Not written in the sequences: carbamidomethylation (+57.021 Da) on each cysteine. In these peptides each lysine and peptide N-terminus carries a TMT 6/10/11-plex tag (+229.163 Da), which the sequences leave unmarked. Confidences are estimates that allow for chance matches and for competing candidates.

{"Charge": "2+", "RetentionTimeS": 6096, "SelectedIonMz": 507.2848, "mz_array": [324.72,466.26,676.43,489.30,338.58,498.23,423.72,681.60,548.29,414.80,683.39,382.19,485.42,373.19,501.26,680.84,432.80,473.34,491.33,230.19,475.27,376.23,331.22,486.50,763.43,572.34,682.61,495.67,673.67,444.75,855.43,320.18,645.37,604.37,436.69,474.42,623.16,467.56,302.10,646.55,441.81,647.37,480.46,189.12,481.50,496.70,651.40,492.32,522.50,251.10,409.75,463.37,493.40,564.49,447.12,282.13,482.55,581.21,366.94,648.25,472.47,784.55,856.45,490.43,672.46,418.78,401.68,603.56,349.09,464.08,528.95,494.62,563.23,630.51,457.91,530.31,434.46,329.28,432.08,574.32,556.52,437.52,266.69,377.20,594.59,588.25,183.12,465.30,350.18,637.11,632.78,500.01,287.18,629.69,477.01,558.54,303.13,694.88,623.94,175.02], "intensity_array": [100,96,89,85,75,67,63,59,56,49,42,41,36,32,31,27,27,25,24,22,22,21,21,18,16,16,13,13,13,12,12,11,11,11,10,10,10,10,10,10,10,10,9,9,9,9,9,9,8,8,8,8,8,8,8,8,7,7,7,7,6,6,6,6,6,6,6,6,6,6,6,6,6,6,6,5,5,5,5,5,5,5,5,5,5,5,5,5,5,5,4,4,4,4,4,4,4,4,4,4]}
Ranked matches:
  VHPISTM (high, 90%)
Mass error: -2.8 ppm | Backbone bonds with an ion: 4 of 6 | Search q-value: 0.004 | Stretches of unproven order: P3-I4, T6-M7
Fragment ions:
251.10 → y2 +TM
548.29 → y5 +PIS
329.28 → b1 +V
466.26 → b2 +H
676.43 → b4 +PI
763.43 → b5 +S
382.19 → b5++
530.31 → y5-H2O
498.23 → parent-H2O++

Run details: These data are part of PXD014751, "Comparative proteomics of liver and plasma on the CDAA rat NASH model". Sample origin: Rattus norvegicus. Sample details: strain: Han Wistar (RjHan:WI); time: 12 weeks on diet; diet: CDAA and CSAA animals mixed in one TMT plex. Protease for the digest: trypsin. Instrument and fragmentation method: Orbitrap Fusion Lumos, CID. Fragments were measured at unit resolution, so match them within 0.5 m/z.